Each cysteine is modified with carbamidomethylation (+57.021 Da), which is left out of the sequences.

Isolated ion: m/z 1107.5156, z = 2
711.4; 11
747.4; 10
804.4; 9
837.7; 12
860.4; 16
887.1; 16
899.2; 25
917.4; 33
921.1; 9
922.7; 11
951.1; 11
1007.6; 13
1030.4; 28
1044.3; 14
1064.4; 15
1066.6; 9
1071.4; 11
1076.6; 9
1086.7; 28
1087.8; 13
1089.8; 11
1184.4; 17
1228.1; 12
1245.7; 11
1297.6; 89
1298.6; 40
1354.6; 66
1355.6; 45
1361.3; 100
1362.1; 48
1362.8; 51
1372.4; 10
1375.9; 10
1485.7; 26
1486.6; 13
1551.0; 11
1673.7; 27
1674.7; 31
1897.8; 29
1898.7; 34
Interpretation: EALGAVGMMGPP[+15.9949]GP[+15.9949]P[+15.9949]GPP[+15.9949]GYP[+15.9949]GK
ID confidence: very low, 35%
Not ruled out: EALGAVGMMGP[+15.9949]P[+15.9949]GPP[+15.9949]GPP[+15.9949]GYP[+15.9949]GK (very low, 15%); EALGAVGMMGPP[+15.9949]GPP[+15.9949]GP[+15.9949]P[+15.9949]GYP[+15.9949]GK (very low, 10%); EALGAVGMMGP[+15.9949]P[+15.9949]GP[+15.9949]PGPP[+15.9949]GYP[+15.9949]GK (very low, 5%)
The doubt is over which residue is modified.
Labelled peaks, assuming the first: 711.4 is b8-H2O, 747.4 is y7, 804.4 is y8, 860.4 is b9, 887.1 is y18^2, 917.4 is y9 or b10, 922.7 is y19^2, 951.1 is y20^2, 1007.6 is y21^2, 1030.4 is y10, 1184.4 is b13, 1297.6 is y13, 1298.6 is y13 iso1, 1354.6 is y14, 1355.6 is y14 iso1, 1485.7 is y15, 1486.6 is y15 iso1, 1673.7 is y17, 1674.7 is y17 iso1, 1897.8 is b20, 1898.7 is b20 iso1

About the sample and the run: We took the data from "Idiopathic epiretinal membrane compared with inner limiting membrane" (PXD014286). The sample material stems from Homo sapiens. The sample: material: epiretinal membrane; clinical group: idiopathic epiretinal membrane. Proteins were cut into peptides with trypsin. For these measurements the instrument was Orbitrap Fusion and fragmentation was done by CID. Expect fragment mass errors of up to 0.5 m/z.